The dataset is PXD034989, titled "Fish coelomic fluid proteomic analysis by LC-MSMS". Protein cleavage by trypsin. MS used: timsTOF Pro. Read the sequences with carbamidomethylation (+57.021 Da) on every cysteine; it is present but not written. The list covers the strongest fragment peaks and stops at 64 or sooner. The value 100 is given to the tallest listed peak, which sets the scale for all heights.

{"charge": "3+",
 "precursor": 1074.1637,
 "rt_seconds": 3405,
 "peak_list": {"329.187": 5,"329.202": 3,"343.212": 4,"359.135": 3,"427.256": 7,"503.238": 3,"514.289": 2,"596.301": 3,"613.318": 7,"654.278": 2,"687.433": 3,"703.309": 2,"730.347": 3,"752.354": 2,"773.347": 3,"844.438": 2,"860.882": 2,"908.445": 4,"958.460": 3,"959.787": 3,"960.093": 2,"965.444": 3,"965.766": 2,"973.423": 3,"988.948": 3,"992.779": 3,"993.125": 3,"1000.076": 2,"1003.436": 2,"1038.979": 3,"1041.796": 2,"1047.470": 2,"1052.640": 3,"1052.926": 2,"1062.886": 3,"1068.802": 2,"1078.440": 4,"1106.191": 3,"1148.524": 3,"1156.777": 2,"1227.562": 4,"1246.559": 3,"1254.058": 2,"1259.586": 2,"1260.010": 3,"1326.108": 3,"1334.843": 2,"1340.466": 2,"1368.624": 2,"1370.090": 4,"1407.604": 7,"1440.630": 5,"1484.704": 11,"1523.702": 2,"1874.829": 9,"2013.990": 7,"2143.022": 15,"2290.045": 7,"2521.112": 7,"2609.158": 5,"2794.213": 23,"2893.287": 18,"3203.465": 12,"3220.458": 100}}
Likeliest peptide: DLVVGESACQSVTRPSEVVECNTEACPAR
Estimated confidence: 0.90
Mods: only the fixed ones | Formula: C129H214N40O50S3 | Calculated monoisotopic mass: 3219.4595 Da | Mass error: +3.0 ppm | Neutral mass: 3219.469 Da
Peak annotations: 3220.458 = precursor, 2794.213 = y25, 2893.287 = y26, 2143.022 = b20, 1484.704 = b14-H2O, 1874.829 = y16, 2521.112 = y22, 2013.990 = b19, 427.256 = b4, 613.318 = b6, 2290.045 = y20, 343.212 = y3, 1078.440 = y9, 1227.562 = b12-H2O, 908.445 = b17(2+), 503.238 = y4, 703.309 = y6, 1259.586 = b23(2+), 1523.702 = b28(2+)